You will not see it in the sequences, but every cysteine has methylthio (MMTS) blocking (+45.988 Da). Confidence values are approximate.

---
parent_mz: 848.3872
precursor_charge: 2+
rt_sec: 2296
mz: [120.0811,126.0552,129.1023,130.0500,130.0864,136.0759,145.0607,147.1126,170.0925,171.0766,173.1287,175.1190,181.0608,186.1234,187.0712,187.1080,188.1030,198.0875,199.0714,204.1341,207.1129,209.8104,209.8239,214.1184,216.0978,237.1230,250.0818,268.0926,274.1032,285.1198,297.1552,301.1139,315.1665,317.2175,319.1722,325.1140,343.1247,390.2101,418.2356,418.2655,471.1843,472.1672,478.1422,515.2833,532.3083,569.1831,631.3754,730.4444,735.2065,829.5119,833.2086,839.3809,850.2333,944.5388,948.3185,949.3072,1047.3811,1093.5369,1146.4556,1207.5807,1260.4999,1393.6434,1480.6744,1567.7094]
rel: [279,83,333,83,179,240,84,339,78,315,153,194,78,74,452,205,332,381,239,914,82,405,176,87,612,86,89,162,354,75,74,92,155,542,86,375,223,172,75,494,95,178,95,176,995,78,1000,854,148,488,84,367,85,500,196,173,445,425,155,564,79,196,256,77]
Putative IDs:
1) QSSGENCDVVVNTLGK - 99%
PTMs: only the fixed ones; Molecular formula: C67H114N20O27S2; Calculated mass: 1694.7604 Da; Matched intensity: 80%; Cleavages seen: 14 of 15; Protein's organism: Homo sapiens; Residues the ladder does not order: G4-E5
Marked peaks: y1-H2O = 129.10, y1-NH3 = 130.09, int(SG) = 145.06, y1 = 147.11, y2-H2O = 186.12, int(GE) = 187.07, y2-NH3 = 187.11, a2 = 188.10, b2-H2O = 198.09, b2-NH3 = 199.07, y2 = 204.13, int(VN) = 214.12, b2 = 216.10, int(SGE) = 274.10, b3-H2O = 285.12, int(VNT-H2O) = 297.16, int(GEN) = 301.11, int(VNT) = 315.17, y3 = 317.22, b4-NH3 = 343.12, y4 = 418.27, b5-H2O = 471.18, b5-NH3 = 472.17, int(NCDV) = 478.14, y5-NH3 = 515.28, y5 = 532.31, y6 = 631.38, y7 = 730.44, b7-NH3 = 735.21, y8 = 829.51, precursor-H2O^2+ = 839.38, b8-NH3 = 850.23, y9 = 944.54, b9-H2O = 948.32, b9-NH3 = 949.31, b10-H2O = 1047.38, y10 = 1093.54, b11-H2O = 1146.46, y11 = 1207.58, b12-H2O = 1260.50, y13 = 1393.64, y14 = 1480.67, y15 = 1567.71

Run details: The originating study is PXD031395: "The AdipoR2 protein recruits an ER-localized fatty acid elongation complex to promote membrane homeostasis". Organisms in this study: Caenorhabditis elegans and Homo sapiens. Recorded for this sample: strain: HEK293; material: cells; genotype: HA::AdipoR2 stable expression; extract: anti-HA immunoprecipitate; method: Q Exactive HF, HCD. enzyme=trypsin. Ion dissociation was performed by HCD.